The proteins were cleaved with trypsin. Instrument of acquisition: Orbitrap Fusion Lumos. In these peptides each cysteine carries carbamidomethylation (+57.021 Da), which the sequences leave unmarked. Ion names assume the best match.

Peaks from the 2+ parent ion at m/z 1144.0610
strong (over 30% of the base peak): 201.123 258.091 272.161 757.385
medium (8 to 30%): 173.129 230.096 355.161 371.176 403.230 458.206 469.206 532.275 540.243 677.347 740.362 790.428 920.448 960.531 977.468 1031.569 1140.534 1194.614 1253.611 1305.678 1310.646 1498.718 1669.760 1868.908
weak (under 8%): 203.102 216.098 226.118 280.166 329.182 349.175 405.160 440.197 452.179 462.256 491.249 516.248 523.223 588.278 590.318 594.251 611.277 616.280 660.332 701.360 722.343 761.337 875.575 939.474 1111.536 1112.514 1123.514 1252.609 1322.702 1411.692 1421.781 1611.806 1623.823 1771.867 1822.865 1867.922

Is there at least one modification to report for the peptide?
No, nothing to report.

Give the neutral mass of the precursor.
Taking the proton mass 1.00728 off the m/z and then multiplying by 2 gives 2286.107 Da.

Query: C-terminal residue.
K = lysine.

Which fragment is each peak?
403.230 -> y4+, 532.275 -> y5+ +E, 660.332 -> y6+ +Q, 757.385 -> y7+ +P, 920.448 -> y8+ +Y, 1140.534 -> y10+ +YG, 1253.611 -> y11+ +I, 1411.692 -> y13+ +TG, 1498.718 -> y14+ +S, 1611.806 -> y15+ +I, 201.123 -> b2+ +SI, 272.161 -> b3+ +A, 1310.646 -> b12+, 740.362 -> y7-NH3+, 1123.514 -> y10-NH3+, 173.129 -> a2+, 226.118 -> int(PQ), 230.096 -> int(PC-CO), 258.091 -> int(PC), 355.161 -> int(PQE), 371.176 -> int(PCI), 405.160 -> int(FPC), 458.206 -> int(PCIS), 469.206 -> int(PQEN), 540.243 -> int(PQENA), 611.277 -> int(PQENAA), 616.280 -> int(PCISTG)

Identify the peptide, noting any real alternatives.
SIAFPCISTGIYGYPQENAAK
Confidence: 99%
Close rivals: -
Looks chimeric with: TTMDNTTTVQYAGLISQLSDK/2 at m/z 1144.06, with 203.102 -> b2+, 349.175 -> y3+, 462.256 -> y4+, 590.318 -> y5+, 677.347 -> y6+, 790.428 -> y7+, 960.531 -> y9+, 1031.569 -> y10+, 1322.702 -> y12+